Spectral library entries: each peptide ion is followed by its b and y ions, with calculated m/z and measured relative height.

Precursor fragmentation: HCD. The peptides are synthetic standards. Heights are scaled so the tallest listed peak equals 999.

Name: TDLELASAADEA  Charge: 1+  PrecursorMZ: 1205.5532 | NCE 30
217.08 220 b(2);
219.10 30 y(2);
330.17 200 b(3);
334.12 60 y(3);
405.16 80 y(4);
459.21 999 b(4);
476.20 50 y(5);
563.23 120 y(6);
572.29 250 b(5);
634.27 70 y(7);
643.33 290 b(6);
730.36 100 b(7);
801.40 110 b(8);
872.44 40 b(9);
987.46 70 b(10)

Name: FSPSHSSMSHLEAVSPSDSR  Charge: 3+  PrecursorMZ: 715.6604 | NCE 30
175.12 62 y(1);
235.11 312 b(2);
262.15 874 y(2);
543.23 375 b(10)^2;
561.26 500 y(5);
599.30 125 y(11)^2;
599.77 125 b(11)^2;
643.28 125 b(6);
648.29 999 y(6);
664.29 312 b(12)^2;
699.81 500 b(13)^2;
747.36 437 y(7);
749.34 125 b(14)^2;
751.85 62 y(14)^2;
792.86 62 b(15)^2;
795.36 312 y(15)^2;
818.40 624 y(8);
863.89 187 y(16)^2;
907.41 125 y(17)^2;
947.44 874 y(9);
955.94 562 y(18)^2;
999.45 62 y(19)^2;
1060.53 312 y(10)

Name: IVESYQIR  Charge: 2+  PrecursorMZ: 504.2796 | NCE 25
175.12 30 y(1);
213.16 320 b(2);
288.20 20 y(2);
342.20 40 b(3);
416.26 30 y(3);
447.74 30 y(7)^2;
579.32 50 y(4);
666.36 220 y(5);
795.40 999 y(6);
894.47 150 y(7)

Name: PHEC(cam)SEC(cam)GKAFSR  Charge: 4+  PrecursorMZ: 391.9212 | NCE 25
175.12 40 y(1);
182.58 10 b(3)^2;
235.12 410 b(2);
262.15 120 y(2);
262.60 100 b(4)^2;
275.81 30 y(7)^3;
304.68 40 y(5)^2;
306.12 20 b(5)^2;
333.19 150 y(6)^2;
364.16 120 b(3);
370.64 20 b(6)^2;
401.17 20 y(10)^3;
409.22 220 y(3);
413.21 999 y(7)^2;
477.73 240 y(8)^2;
480.26 420 y(4);
489.87 50 y(12)^3;
521.24 370 y(9)^2;
524.19 130 b(4);
601.26 30 y(10)^2;
608.35 50 y(5);
611.22 90 b(5);
665.37 130 y(6);
740.27 30 b(6);
825.40 30 y(7)

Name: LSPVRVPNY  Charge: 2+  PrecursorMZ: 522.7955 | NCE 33
182.08 290 y(1);
201.12 210 b(2);
296.12 30 y(2);
393.18 140 y(3);
422.74 839 y(7)^2;
466.25 40 y(8)^2;
492.25 30 y(4);
553.35 50 b(5);
648.35 190 y(5);
652.41 50 b(6);
747.41 200 y(6);
844.47 999 y(7);
863.51 40 b(8);
931.50 150 y(8)

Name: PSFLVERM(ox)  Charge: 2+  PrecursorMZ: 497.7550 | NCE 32
166.05 240 y(1);
185.09 709 b(2);
322.15 100 y(2);
332.16 340 b(3);
415.23 20 b(7)^2;
445.24 100 b(4);
451.20 270 y(3);
544.31 20 b(5);
550.27 649 y(4);
663.35 619 y(5);
810.42 599 y(6);
829.46 20 b(7);
897.45 999 y(7)

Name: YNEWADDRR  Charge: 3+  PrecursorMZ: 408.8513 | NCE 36
166.11 789 y(2)^2;
175.12 679 y(1);
223.63 999 y(3)^2;
278.11 100 b(2);
281.14 110 y(4)^2;
316.66 400 y(5)^2;
331.22 290 y(2);
409.70 360 y(6)^2;
446.25 60 y(3);
474.22 140 y(7)^2;
531.24 170 y(8)^2;
561.27 30 y(4);
632.31 40 y(5)

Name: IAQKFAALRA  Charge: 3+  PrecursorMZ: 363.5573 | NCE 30
185.13 80 b(2);
246.16 50 y(2);
313.19 10 b(3);
359.24 160 y(3);
388.74 170 y(7)^2;
430.28 380 y(4);
452.77 40 y(8)^2;
488.29 120 y(9)^2;
501.31 629 y(5);
648.38 999 y(6);
776.48 480 y(7)

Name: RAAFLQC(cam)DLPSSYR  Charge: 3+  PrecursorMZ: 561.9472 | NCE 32
175.12 40 y(1);
280.17 40 b(5)^2;
299.18 40 b(3);
305.15 200 y(5)^2;
344.20 40 b(6)^2;
424.22 20 b(7)^2;
425.21 40 y(3);
446.25 310 b(4);
512.25 130 y(4);
559.34 330 b(5);
609.30 999 y(5);
687.39 280 b(6);
722.38 170 y(6);
837.41 120 y(7);
962.45 480 b(8);
997.44 150 y(8);
1075.54 60 b(9)

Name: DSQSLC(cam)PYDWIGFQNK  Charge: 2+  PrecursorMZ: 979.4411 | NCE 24
147.11 40 y(1);
203.07 40 b(2);
261.16 40 y(2);
331.12 60 b(3);
389.21 70 y(3);
418.16 120 b(4);
531.24 90 b(5);
536.28 50 y(4);
593.30 320 y(5);
691.27 150 b(6);
706.39 60 y(6);
714.32 80 y(11)^2;
878.41 50 y(14)^2;
892.47 110 y(7);
1007.49 150 y(8);
1267.61 999 y(10);
1427.64 549 y(11);
1540.73 90 y(12);
1627.76 140 y(13)

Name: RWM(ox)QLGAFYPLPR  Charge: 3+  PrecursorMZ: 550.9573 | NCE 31
175.12 30 y(1);
241.66 150 y(4)^2;
245.62 20 b(3)^2;
272.17 90 y(2);
309.64 50 b(4)^2;
323.19 60 y(5)^2;
343.19 10 b(2);
366.19 30 b(5)^2;
385.26 50 y(3);
394.70 90 b(6)^2;
430.22 40 b(7)^2;
482.31 999 y(4);
490.22 50 b(3);
618.28 160 b(4);
645.37 230 y(5);
731.37 30 b(5);
788.39 130 b(6);
792.44 130 y(6);
859.42 270 b(7);
863.48 50 y(7);
920.50 140 y(8);
1006.49 210 b(8);
1169.56 20 b(9)